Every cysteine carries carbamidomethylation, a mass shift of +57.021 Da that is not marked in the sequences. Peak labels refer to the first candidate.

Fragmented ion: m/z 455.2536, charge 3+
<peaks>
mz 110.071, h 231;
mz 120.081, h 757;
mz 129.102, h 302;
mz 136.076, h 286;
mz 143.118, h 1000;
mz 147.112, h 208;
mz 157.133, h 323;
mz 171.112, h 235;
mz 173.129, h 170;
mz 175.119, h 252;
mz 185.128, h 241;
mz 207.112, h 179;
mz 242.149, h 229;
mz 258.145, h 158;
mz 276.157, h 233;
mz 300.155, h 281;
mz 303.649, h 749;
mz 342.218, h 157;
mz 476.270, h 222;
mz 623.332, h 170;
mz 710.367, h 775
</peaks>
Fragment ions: {"147.112": "y1+ +K", "276.157": "y2+ +E", "476.270": "y4+ +SI", "623.332": "y5+ +F", "710.367": "y6+ +S", "171.112": "b2+ +AV", "242.149": "b3+ +A", "129.102": "y1-H2O+", "258.145": "y2-H2O+", "143.118": "a2+", "157.133": "AL-CO internal", "185.128": "AL internal", "300.155": "ALD internal", "120.081": "imm(F)"}
Match: AVALDAISFSIEK (secure)
Modifications: none; Theoretical neutral mass: 1362.7395 Da; Matched intensity: 72%; Bond coverage: 7 of 12; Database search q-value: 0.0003; Taxon: Streptococcus mutans; Order not shown by the fragments: A1-V2, L4-I7, S10-I11

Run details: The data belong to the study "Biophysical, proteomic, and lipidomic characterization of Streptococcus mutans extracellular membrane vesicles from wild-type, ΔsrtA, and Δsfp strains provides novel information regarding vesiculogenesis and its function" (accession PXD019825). Sample source (organism): Streptococcus mutans serotype C. The sample: material: cytoplasmic membrane; medium: Terleckyj defined medium; genotype: srtA deletion. Digestion was done with trypsin. Which instrument? Q Exactive HF.